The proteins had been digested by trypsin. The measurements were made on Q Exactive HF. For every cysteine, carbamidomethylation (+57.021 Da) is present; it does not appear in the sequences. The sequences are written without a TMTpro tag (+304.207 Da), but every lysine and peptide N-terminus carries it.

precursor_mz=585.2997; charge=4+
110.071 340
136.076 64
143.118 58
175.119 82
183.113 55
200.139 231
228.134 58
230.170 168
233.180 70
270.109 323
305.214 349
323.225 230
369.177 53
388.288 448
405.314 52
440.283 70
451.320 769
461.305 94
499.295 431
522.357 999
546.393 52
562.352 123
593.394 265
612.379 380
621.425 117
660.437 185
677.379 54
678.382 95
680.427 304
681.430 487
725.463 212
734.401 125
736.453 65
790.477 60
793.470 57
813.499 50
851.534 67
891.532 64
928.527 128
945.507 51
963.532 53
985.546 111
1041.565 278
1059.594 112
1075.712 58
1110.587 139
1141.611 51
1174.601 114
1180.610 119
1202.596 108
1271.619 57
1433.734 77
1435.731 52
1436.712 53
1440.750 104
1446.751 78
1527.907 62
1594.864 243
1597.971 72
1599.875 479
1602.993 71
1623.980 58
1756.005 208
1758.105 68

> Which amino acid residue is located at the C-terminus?
Lysine [K].

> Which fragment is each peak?
522.357 y2, 451.320 y1, 499.295 b2, 612.379 b3, 305.214 whole tag, 110.071 imm H, 270.109 internal-PGD, 1041.565 b8, 725.463 b4, 621.425 y3, 736.453 y4, 793.470 y5, 369.177 internal-PGDV

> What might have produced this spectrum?
GHIISDGGCSCPGDVAK (prob. 0.99)

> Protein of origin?
GMP reductase (Gmpr2, A0A0G2JX25), residues 214 to 230.

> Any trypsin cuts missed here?
No missed sites.